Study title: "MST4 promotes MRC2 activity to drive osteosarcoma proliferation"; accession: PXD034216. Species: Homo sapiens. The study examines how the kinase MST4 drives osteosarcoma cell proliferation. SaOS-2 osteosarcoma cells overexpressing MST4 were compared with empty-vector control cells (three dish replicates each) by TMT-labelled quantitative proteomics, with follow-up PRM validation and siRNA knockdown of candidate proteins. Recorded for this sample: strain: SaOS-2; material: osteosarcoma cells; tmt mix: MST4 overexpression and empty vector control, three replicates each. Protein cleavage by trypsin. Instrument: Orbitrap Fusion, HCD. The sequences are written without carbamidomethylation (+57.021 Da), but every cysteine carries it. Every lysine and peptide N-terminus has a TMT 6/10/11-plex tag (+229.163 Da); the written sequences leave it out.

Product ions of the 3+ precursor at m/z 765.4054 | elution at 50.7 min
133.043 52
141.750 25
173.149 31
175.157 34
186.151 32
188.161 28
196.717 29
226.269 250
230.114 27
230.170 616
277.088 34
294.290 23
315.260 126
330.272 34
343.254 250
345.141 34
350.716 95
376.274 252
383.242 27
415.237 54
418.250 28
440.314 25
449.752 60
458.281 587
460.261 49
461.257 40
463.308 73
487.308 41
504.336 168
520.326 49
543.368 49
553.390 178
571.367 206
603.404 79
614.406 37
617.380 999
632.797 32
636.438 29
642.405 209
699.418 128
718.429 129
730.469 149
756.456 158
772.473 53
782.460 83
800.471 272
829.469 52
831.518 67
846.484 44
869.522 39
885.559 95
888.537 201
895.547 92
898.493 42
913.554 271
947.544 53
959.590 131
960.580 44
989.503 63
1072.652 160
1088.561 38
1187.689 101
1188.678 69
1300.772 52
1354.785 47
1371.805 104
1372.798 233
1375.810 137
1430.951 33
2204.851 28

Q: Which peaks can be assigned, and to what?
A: y1 +K = 376.274; y2 +Q = 504.336; y3 +V = 603.404; y4 +D = 718.429; y5 +Q = 846.484; y6 +T = 947.544; b1 +L = 343.254; b2 +P = 440.314; b3 +L = 553.390; b5 +M[Oxidation]E = 829.469; b6 +C = 989.503; b7 +V = 1088.561; y2-NH3 = 487.308; y4-H2O^2 = 350.716; y5-NH3^2 = 415.237; a1 = 315.260; int(TQD) = 345.141; imm(C(cam)) = 133.043; tag ion = 230.170

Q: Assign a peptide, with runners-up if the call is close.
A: {"LPLM[Oxidation]ECVQMTQDVQK": "99%"}

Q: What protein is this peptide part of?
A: ATP-dependent 6-phosphofructokinase, platelet type (PFKP, Q01813), residues 355 to 369.

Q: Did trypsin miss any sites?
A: No missed sites.

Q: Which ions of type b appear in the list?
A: b1, b2, b3, b5, b6 and b7.